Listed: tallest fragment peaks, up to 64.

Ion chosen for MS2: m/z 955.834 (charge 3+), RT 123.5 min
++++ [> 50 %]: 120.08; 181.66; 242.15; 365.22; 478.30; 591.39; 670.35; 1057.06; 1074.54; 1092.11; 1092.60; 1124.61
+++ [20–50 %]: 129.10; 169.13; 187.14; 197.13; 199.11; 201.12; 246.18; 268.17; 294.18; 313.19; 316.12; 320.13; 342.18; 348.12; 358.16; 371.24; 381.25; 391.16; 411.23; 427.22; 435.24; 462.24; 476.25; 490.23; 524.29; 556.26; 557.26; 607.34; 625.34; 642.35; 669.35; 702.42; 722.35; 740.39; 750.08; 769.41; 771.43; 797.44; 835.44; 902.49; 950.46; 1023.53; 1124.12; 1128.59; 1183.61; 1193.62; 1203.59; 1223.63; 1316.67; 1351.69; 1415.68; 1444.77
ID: ADFGVEPPVALILQGASLHDLTADLM(+15.99)R (90%)
Modified residues: oxidation on M26 | Monoisotopic mass: 2864.4742 Da | Bonds covered: 8 of 26 | From protein: Phenolphthiocerol/phthiocerol polyketide synthase subunit D (ppsD, P9WQE3) | Location: 1757-1783 | Taxon: Mycobacterium tuberculosis | Neutral mass: 2864.480 Da | Order taken from the database: A1-G4, P7-Q14, G15-H19, T22-D24, L25-R27
Peak identities: {"y21-CH4SO++ M+1": 1092.60, "immonium F": 120.08, "y21++ M+1": 1124.61, "y21-CH4SO++": 1092.11, "y21++": 1124.12, "b4": 391.16, "b5": 490.23, "y7-CH4SO": 771.43, "y9-CH4SO": 1023.53, "a5": 462.24, "y3-CH4SO": 371.24, "y8": 950.46, "y3": 435.24, "y7": 835.44, "y13": 1415.68, "y6": 722.35}

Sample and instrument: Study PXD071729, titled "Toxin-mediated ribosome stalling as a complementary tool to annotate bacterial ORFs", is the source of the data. Derived from Mycobacterium tuberculosis H37Rv. The proteins had been digested by trypsin. Tandem mass spectra were obtained on Orbitrap Eclipse.